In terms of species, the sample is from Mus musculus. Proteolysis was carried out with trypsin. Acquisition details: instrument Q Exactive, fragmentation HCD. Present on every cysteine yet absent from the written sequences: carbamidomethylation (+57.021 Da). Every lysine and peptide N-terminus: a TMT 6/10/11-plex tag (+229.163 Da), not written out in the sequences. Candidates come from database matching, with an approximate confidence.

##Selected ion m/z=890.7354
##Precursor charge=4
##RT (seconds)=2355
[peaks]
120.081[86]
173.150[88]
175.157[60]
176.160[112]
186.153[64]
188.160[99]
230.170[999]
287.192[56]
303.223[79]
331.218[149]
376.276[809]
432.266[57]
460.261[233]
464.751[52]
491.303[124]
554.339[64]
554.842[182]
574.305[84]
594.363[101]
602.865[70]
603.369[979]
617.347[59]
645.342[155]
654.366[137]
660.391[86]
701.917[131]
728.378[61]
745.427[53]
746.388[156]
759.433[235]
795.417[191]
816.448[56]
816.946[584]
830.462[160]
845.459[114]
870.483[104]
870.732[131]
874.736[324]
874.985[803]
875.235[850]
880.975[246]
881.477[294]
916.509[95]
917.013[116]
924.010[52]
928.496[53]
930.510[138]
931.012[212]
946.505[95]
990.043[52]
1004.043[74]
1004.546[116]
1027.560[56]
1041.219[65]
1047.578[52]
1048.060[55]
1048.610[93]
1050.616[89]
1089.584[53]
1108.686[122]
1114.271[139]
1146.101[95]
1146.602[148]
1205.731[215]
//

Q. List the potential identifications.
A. TEGGATVTVKDDQVFSM[Oxidation]NPPKYDK, probability 0.99

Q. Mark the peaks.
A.
m/z 376.276: y1
m/z 491.303: y2
m/z 654.366: y3
m/z 1108.686: y5
m/z 554.842: y5++
m/z 1205.731: y6
m/z 603.369: y6++
m/z 660.391: y7++
m/z 331.218: b1
m/z 460.261: b2
m/z 574.305: b4
m/z 645.342: b5
m/z 746.388: b6
m/z 845.459: b7
m/z 946.505: b8
m/z 701.917: b10++
m/z 759.433: b11++
m/z 816.946: b12++
m/z 880.975: b13++
m/z 930.510: b14++
m/z 1004.043: b15++
m/z 594.363: y6-H2O++
m/z 728.378: b6-H2O
m/z 928.496: b8-H2O
m/z 1027.560: b9-H2O
m/z 303.223: a1
m/z 432.266: a2
m/z 617.347: a5
m/z 874.736: p-CH4SO++++
m/z 830.462: int(PPKYD)
m/z 120.081: Imm-F
m/z 230.170: cleaved tag
m/z 874.985: p-CH4SO++++ isotope
m/z 875.235: p-CH4SO++++ 2nd isotope
m/z 881.477: b13++ isotope
m/z 931.012: b14++ isotope
m/z 1004.546: b15++ isotope

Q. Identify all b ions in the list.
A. b1, b2, b4, b5, b6, b7, b8, b10, b11, b12, b13, b14 and b15.